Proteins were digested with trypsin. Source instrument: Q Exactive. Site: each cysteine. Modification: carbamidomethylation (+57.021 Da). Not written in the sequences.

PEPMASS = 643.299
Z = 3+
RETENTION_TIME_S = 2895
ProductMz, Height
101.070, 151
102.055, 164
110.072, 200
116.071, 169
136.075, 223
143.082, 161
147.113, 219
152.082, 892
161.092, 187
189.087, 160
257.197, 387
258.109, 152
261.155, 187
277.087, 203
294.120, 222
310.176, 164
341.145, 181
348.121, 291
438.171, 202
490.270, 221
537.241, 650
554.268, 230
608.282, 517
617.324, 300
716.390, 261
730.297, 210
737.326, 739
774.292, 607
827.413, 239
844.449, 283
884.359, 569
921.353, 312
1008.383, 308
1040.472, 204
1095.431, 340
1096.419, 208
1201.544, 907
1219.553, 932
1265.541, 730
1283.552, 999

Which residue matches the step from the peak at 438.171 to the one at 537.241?
For a gap of 99.070, the match is valine (V), with residue mass 99.068.

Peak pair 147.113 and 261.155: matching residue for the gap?
Observed 114.042, residue mass 114.043, matched to asparagine (N).

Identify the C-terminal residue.
Lysine (K)

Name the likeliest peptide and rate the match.
HNDAVAEM[Oxidation]AEQVDQLNK
Reliability: very strong, 99%
Close rivals: none found

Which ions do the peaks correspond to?
147.113 y1; 261.155 y2; 617.324 y5; 716.390 y6; 844.449 y7; 438.171 b4; 537.241 b5; 608.282 b6; 737.326 b7; 884.359 b8; 827.413 y7-NH3; 348.121 AEM[Oxidation] internal; 101.070 Imm-Q; 102.055 Imm-E; 110.072 Imm-H

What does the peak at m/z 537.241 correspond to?
The annotation at m/z 537.241 is b5, which stands for the first 5 residues (HNDAV), charge 1+.

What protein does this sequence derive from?
Myosin heavy chain, muscle (Mhc, P05661), residues 1195 to 1211 (not unique: other genes encoding it, 1).